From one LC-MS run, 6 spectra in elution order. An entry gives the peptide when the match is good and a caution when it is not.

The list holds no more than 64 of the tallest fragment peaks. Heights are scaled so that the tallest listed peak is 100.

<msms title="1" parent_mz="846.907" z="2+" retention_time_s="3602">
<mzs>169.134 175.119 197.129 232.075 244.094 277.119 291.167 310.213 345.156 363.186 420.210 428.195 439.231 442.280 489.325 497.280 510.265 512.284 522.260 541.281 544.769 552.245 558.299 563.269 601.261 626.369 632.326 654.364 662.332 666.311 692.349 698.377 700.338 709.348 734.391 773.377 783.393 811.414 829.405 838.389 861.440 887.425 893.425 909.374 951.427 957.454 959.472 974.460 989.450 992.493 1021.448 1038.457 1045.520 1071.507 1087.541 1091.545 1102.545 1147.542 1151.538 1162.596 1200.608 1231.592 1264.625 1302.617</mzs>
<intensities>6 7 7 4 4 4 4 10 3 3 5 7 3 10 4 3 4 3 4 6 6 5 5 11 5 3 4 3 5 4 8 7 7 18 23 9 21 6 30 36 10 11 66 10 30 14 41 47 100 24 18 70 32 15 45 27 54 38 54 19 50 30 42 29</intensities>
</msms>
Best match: AC[Carbamidomethyl]PVLLSNGNM[Oxidation]VESGK picked at isotope +1 [very strong, 99%]
Ion assignments:
b2	232.08
y3	291.17
y4	420.21
b4	428.20
b5	541.28
a6	626.37
b6	654.36
y6	666.31
y8-64	773.38
y9-64	887.43
y9	951.43
y10-64	974.46
y10	1038.46
y11-64	1087.54
y11	1151.54
y12	1264.63

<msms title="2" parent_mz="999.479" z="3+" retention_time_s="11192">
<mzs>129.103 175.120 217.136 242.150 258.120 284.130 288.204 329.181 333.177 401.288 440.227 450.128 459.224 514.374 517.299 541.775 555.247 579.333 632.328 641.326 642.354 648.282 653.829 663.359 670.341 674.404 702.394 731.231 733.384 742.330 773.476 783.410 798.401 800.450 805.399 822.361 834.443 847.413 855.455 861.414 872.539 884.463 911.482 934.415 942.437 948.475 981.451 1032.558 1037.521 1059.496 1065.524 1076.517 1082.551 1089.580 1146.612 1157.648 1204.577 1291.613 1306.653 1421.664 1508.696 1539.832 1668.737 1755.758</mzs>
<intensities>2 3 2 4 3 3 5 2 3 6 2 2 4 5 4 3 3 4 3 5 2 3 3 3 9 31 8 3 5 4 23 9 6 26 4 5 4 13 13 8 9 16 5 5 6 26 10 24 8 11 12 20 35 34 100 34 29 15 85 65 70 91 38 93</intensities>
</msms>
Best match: LLGQEELQGNPFVDYSGAQTNTDALGEK picked at isotope +2 [moderate, 80%]; or LLGQEELQGN[Deamidated]PFVDYSGAQTNTDALGEK picked at isotope +1 [very weak, 5%]
A deamidated peptide is hard to tell from a heavier isotope of the unmodified one.
Ion assignments (first sequence):
y1-18	129.10
y3	333.18
y5	517.30
y6	632.33
b6	670.34
y7	733.38
b7	783.41
y8	847.41
b8	911.48
y9	948.48
y10-17	1059.50
b10-17	1065.52
y10	1076.52
b10	1082.55
y12	1204.58
y13	1291.61

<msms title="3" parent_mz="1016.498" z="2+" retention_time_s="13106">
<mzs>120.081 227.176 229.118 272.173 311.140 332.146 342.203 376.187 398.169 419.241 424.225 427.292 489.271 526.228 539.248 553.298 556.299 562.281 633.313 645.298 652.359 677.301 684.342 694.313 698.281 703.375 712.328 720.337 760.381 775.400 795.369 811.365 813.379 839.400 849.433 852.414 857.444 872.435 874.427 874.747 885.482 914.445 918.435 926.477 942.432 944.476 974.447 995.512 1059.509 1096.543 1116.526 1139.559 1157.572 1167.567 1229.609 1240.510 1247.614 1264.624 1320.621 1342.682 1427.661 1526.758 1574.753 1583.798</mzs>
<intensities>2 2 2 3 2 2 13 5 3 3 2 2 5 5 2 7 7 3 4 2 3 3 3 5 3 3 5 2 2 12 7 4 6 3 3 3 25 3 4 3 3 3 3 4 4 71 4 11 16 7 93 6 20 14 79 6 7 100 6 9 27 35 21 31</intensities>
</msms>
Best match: GADGFGPSLLGDSPGFHFPR picked at isotope +1 [very strong, 99%]
Ion assignments:
imm. F	120.08
internal LL	227.18
y2	272.17
y3	419.24
y4	556.30
y5	703.38
y6	760.38
y7	857.44
y8-18	926.48
y8	944.48
y9	1059.51
y10	1116.53
y11	1229.61
y12	1342.68
y14	1526.76
y15	1583.80

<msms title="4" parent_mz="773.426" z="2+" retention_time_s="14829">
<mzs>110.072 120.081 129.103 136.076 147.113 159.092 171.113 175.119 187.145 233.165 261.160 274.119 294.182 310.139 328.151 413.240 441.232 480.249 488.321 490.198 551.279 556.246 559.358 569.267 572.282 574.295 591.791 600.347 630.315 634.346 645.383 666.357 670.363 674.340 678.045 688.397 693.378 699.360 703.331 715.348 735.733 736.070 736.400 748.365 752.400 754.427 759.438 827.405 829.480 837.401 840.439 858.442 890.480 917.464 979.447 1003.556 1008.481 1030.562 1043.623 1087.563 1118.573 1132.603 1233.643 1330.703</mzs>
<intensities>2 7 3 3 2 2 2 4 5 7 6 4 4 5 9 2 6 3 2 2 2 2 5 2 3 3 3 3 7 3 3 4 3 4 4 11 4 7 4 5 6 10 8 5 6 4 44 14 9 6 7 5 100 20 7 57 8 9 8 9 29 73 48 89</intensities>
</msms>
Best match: TLPTEIMAEASLLR picked at isotope +1 [very strong, 99%]
Ion assignments:
y1	175.12
a2	187.15
b3-18	294.18
internal PTE-18	310.14
internal PTE	328.15
b4	413.24
internal LPTE	441.23
y4	488.32
y5	559.36
y6	688.40
y7	759.44
y8	890.48
y9	1003.56
y10	1132.60
y11	1233.64
y12	1330.70

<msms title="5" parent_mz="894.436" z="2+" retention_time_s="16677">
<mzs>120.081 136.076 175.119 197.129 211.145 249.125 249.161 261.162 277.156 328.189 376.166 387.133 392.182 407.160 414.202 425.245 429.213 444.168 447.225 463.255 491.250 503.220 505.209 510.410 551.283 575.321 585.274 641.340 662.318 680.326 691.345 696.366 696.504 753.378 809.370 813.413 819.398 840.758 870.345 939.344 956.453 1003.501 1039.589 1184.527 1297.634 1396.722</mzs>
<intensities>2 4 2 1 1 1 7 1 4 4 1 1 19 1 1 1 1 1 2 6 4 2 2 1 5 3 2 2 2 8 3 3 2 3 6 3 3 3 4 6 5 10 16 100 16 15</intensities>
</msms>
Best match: YIDVLPMFEESW[Dioxidation]VK [strong, 85%]
Ion assignments:
imm. F	120.08
imm. Y	136.08
internal LP	211.15
a2	249.16
b2	277.16
internal IDV	328.19
b3	392.18
y3-17	447.23
a4	463.26
b4	491.25
internal PMFE	505.21
y4	551.28
y5-18	662.32
y5	680.33
y6	809.37
y9	1184.53

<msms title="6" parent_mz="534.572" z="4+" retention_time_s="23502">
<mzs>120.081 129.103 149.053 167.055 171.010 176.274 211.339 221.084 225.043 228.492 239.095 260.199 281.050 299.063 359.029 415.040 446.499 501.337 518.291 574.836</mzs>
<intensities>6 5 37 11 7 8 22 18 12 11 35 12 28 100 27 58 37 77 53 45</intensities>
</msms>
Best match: AILRFPAHELIAAMVAAVLK picked at isotope +1 [weak, 60%]
Ion assignments:
imm. F	120.08
y1-18	129.10
y2	260.20
y5	501.34
b9^2	518.29
b10^2	574.84

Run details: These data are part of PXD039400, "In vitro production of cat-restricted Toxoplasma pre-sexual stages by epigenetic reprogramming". Species listed for the study: Homo sapiens and Toxoplasma gondii RH. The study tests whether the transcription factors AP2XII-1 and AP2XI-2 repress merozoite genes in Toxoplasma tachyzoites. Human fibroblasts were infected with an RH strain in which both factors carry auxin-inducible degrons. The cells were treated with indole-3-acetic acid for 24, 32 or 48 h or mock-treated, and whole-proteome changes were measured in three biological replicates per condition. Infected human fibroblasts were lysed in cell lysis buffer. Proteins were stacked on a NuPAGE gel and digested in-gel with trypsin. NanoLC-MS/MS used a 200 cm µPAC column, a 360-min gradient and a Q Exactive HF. Conditions of this sample: strain: RH AP2XII-1 mAID / AP2XI-2 mAID; material: infected human foreskin fibroblast cells; genotype: AP2XII-1 and AP2XI-2 conditional double knockdown (auxin-inducible degron); treatment: indole-3-acetic acid (AP2 depletion); time: 48 h; medium: DMEM with 10% fetal bovine serum. Digested with trypsin. Acquisition instrument: Q Exactive HF.